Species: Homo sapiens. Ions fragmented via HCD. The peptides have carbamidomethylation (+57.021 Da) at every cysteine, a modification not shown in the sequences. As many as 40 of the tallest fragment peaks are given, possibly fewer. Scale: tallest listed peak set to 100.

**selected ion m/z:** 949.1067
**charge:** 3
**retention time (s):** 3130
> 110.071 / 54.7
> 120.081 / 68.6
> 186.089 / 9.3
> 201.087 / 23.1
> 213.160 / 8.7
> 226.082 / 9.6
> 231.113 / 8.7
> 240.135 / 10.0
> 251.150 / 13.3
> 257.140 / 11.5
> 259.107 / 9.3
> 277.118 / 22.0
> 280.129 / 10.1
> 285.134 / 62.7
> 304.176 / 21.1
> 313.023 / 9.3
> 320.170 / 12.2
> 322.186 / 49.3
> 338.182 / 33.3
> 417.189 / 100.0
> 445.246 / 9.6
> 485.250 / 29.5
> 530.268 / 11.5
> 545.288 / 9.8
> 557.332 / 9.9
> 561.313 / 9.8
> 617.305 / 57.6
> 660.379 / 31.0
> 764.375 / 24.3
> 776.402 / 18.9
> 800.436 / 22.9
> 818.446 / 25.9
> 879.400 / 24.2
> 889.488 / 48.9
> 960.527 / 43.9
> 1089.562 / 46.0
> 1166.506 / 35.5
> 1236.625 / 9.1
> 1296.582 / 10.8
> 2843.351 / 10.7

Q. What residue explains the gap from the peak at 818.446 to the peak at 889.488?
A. The match is alanine (A): gap 71.042, residue mass 71.037.

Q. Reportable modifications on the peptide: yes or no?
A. No modification to report.

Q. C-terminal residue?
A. Asparagine, written N.

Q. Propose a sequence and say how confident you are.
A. ALHPAAVSAAAEFENAESEADFSIHFN (confidence 99%)

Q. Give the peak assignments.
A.
417.189  y(3)+
120.081  Imm-F
285.134  internal HF
617.305  y(5)+
110.071  Imm-H
322.186  b(3)+
889.488  b(10)+
1089.562  b(12)+
960.527  b(11)+
1166.506  y(10)+
338.182  internal SIH
660.379  b(7)+
485.250  internal FSIH
818.446  b(9)+
764.375  y(6)+
879.400  y(7)+
201.087  internal AE
800.436  b(9)-H2O+
277.118  internal EF
304.176  b(3)-H2O+
251.150  internal LH
320.170  internal SIH-H2O
257.140  internal HF-CO
530.268  y(4)+
280.129  y(2)+
240.135  internal PAA
561.313  b(6)+
545.288  b(12)++
445.246  b(10)++
186.089  internal NA
259.107  internal EF-H2O
1236.625  b(13)+